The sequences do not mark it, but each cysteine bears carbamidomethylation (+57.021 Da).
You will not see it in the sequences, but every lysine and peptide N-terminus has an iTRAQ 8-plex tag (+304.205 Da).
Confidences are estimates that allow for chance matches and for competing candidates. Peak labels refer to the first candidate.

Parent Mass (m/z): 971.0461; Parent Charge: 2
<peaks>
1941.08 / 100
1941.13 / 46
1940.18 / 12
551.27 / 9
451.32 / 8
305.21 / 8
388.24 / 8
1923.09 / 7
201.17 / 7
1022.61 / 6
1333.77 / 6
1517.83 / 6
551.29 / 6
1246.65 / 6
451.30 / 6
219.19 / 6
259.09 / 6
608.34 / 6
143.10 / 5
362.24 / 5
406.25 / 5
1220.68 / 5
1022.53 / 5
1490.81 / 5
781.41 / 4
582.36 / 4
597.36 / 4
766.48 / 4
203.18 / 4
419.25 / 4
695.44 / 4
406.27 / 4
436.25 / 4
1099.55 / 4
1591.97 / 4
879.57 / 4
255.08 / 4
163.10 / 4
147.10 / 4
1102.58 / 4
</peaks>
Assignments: y1 = 451.32 | y2 = 582.36 | y3 = 695.44 | y7 = 1220.68 | b1 = 436.25 | b2 = 551.27 | b7 = 1099.55
Best match: MDVASYQFIMK
ID confidence: fairly confident, 90%
Modifications: only the fixed ones
Formula: C74[13C]14H141N19[15N]2O23S2
Calculated monoisotopic mass: 1940.0361 Da
Explained intensity: 11%
Bonds covered: 7 of 10
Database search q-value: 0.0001
Protein: Pentatricopeptide repeat-containing protein (Ahy_A08g038007, A0A445BSL7)
Species: Arachis hypogaea
Precursor neutral mass: 1940.078 Da

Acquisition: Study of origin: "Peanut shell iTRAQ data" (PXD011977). Biological source: Arachis hypogaea. The sample: run type: fraction series; material: shell; extract: high-pH reversed-phase peptide fraction; itraq channels: mixed treatment conditions. Cleavage enzyme: trypsin. Spectra were acquired on TripleTOF 5600.